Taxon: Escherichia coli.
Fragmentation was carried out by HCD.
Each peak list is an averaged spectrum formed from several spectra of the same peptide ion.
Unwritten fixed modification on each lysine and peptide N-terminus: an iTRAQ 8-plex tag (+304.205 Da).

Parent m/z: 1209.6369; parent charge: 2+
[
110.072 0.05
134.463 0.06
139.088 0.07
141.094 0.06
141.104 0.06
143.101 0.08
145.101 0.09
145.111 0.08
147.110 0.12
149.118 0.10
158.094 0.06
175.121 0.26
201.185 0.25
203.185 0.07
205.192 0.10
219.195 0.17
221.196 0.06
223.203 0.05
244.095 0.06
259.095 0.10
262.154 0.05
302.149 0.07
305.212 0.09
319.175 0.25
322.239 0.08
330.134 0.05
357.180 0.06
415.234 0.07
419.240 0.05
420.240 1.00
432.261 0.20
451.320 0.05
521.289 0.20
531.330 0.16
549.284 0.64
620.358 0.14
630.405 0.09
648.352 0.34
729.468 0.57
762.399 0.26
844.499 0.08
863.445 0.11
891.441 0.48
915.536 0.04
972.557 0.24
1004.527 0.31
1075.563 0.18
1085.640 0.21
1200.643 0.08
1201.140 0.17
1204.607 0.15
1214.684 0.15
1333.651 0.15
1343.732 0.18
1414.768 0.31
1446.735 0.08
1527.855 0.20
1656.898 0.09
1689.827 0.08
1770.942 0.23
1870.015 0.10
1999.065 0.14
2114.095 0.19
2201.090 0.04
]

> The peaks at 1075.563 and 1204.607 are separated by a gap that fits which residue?
The observed gap, 129.044, agrees with the residue mass of glutamate (E), 129.043.

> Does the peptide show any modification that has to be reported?
None.

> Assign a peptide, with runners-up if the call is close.
DEVNELAEELGADVVVIGSR (firm, 99%)

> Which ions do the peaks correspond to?
158.094 -> y1-NH3, 175.121 -> y1, 244.095 -> internal NE, 259.095 -> internal EE, 262.154 -> y2, 302.149 -> y3-NH3, 305.212 -> whole tag, 319.175 -> y3, 330.134 -> internal AEE, 357.180 -> internal NEL, 415.234 -> y4-NH3, 420.240 -> b1, 432.261 -> y4, 521.289 -> a2, 531.330 -> y5, 549.284 -> b2, 620.358 -> a3, 630.405 -> y6, 648.352 -> b3, 729.468 -> y7, 762.399 -> b4, 844.499 -> y8, 863.445 -> a5, 891.441 -> b5, 915.536 -> y9, 972.557 -> y10, 1004.527 -> b6, 1075.563 -> b7, 1085.640 -> y11, 1200.643 -> precursor-H2O^2, 1201.140 -> precursor-NH3^2, 1204.607 -> b8, 1214.684 -> y12, 1333.651 -> b9, 1343.732 -> y13, 1414.768 -> y14, 1446.735 -> b10, 1527.855 -> y15, 1656.898 -> y16, 1689.827 -> b13, 1770.942 -> y17, 1870.015 -> y18, 1999.065 -> y19